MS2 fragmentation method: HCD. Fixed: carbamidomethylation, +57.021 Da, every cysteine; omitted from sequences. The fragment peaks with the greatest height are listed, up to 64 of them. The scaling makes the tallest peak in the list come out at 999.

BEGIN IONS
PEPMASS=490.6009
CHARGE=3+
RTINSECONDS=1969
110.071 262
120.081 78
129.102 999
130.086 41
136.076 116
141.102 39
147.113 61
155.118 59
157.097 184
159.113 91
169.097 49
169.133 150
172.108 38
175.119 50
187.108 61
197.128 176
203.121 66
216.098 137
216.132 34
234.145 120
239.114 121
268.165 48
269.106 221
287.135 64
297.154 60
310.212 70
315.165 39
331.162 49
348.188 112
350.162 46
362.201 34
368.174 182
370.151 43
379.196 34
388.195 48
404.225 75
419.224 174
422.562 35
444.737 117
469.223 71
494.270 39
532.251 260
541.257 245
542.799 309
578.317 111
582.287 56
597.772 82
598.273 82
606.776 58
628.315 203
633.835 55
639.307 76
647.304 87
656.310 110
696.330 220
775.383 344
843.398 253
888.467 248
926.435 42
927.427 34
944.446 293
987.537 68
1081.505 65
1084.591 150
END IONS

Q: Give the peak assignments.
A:
175.119	y1+ +R
404.225	y4+ +SAA
628.315	y6+ +SH
775.383	y7+ +F
388.195	y7++
888.467	y8+ +I
444.737	y8++
987.537	y9+ +V
494.270	y9++
1084.591	y10+ +P
542.799	y10++
578.317	y11++ +A
187.108	b2+ +VS
315.165	b3+ +Q
633.835	y12-NH3++
169.097	b2-H2O+
297.154	b3-H2O+
159.113	a2+
268.165	internal-APV
287.135	internal-SQA
310.212	internal-PVI
110.071	H immonium
120.081	F immonium

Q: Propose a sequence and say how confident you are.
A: VSQAPVIFSHSAAR [0.99]

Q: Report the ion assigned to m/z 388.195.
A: Identity of m/z 388.195: y7++ - the last 7 residues (FSHSAAR), charge 2+.

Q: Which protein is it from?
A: Dipeptidase 2 (DPEP2, Q9H4A9), residues 273 to 286 (not unique: other genes encoding it, 1).